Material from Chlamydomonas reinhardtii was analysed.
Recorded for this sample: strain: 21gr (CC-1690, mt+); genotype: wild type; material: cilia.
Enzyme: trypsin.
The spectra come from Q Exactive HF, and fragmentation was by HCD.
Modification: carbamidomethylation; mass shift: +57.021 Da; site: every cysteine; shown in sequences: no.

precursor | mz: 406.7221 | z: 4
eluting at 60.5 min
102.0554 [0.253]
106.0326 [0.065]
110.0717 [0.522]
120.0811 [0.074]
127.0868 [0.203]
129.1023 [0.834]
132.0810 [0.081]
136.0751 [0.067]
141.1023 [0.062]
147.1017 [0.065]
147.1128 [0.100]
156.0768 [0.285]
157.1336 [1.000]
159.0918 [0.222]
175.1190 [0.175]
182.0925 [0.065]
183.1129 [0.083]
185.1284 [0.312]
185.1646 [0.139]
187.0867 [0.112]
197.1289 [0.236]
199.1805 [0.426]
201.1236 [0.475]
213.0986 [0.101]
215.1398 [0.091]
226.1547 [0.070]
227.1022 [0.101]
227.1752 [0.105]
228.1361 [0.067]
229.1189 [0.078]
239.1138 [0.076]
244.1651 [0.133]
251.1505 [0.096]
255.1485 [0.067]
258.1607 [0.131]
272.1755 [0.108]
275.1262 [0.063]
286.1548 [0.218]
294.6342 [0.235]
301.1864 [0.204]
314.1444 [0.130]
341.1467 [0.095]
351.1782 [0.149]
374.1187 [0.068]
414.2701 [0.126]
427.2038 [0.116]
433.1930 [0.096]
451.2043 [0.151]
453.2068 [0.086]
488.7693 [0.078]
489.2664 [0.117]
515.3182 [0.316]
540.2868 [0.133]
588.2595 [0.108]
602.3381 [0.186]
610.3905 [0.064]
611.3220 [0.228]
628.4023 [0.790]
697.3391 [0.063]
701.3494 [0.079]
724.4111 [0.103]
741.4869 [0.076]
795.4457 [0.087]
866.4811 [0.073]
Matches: {"DLKPENILLHHTGH": "almost certain, 99%"}
Backbone bonds with an ion: 8 of 13
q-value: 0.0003
Protein match: Phototropin (PHOT, Q8LPD9)
Protein's organism: Chlamydomonas reinhardtii
Measured neutral mass: 1622.859 Da
Cleavage: one end was not made by the enzyme
Peak assignments:
| m/z | ion |
|---|---|
| 156.0768 | y1 |
| 213.0986 | y2 |
| 314.1444 | y3 |
| 451.2043 | y4 |
| 588.2595 | y5 |
| 294.6342 | y5++ |
| 701.3494 | y6 |
| 351.1782 | y6++ |
| 229.1189 | b2 |
| 697.3391 | b6 |
| 433.1930 | y4-H2O |
| 201.1236 | a2 |
| 341.1467 | int(PEN) |
| 102.0554 | immonium E |
| 110.0717 | immonium H |